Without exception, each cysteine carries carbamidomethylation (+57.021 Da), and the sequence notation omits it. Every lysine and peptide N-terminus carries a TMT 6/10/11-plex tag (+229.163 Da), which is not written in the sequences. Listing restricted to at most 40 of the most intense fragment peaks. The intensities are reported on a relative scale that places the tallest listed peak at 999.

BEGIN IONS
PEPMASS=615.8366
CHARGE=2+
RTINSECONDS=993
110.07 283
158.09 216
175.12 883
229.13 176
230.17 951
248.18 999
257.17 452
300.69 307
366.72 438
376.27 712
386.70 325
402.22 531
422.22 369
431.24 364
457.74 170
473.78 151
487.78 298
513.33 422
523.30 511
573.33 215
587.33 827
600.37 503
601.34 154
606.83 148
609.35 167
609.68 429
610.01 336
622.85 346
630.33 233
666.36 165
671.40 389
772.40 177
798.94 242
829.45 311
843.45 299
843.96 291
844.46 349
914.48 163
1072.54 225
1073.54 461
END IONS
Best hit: GDVEAAAAAAR, 0.99
PTMs: only the fixed ones
Molecular formula: C48[13C]4H88N15[15N]O18
Monoisotopic mass: 1229.6567 Da
Mass error: +1.6 ppm
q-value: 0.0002
Protein's organism: Oceanidesulfovibrio marinus
Precursor neutral mass: 1229.659 Da
Matched peaks:
- 158.09: y1-17
- 175.12: y1
- 229.13: y2-17
- 230.17: intact tag
- 402.22: b2
- 601.34: y7
- 606.83: precursor-18^2
- 630.33: b4
- 772.40: b6
- 829.45: y9
- 843.45: b7
- 914.48: b8

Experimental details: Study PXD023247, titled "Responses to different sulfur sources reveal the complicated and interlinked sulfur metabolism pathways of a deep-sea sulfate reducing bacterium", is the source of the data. Sampled organism(s): Oceanidesulfovibrio marinus. Sample conditions: run type: fraction series; strain: CS1; material: cells. The peptides result from digestion with trypsin. Fragmentation: HCD; instrument: Q Exactive Plus.